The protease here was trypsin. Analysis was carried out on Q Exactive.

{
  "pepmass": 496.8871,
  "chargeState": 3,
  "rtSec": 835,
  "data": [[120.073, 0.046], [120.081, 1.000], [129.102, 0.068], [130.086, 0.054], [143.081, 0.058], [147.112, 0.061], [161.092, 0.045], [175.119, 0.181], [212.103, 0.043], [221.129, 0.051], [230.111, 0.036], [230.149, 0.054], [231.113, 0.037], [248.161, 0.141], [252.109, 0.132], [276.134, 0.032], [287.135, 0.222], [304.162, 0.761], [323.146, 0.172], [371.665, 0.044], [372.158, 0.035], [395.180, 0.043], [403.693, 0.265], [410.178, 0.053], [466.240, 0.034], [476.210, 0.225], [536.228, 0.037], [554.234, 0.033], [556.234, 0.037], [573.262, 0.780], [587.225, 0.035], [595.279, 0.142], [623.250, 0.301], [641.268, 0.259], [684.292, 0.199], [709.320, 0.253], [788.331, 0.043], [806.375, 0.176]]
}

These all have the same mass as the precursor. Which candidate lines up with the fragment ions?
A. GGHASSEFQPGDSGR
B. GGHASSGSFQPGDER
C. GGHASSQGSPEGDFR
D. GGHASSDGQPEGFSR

(B)

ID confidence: 0.99
Peak assignments: imm F at 120.081, y5 at 573.262, y2 at 304.162, b8-H2O at 623.250, b8 at 641.268, y4 at 476.210, y5^2+ at 287.135, y6-NH3 at 684.292, y1 at 175.119, b4 at 323.146, b3 at 252.109, b5 at 410.178, b9 at 788.331, y5-NH3 at 556.234, b7 at 554.234, int FQ at 276.134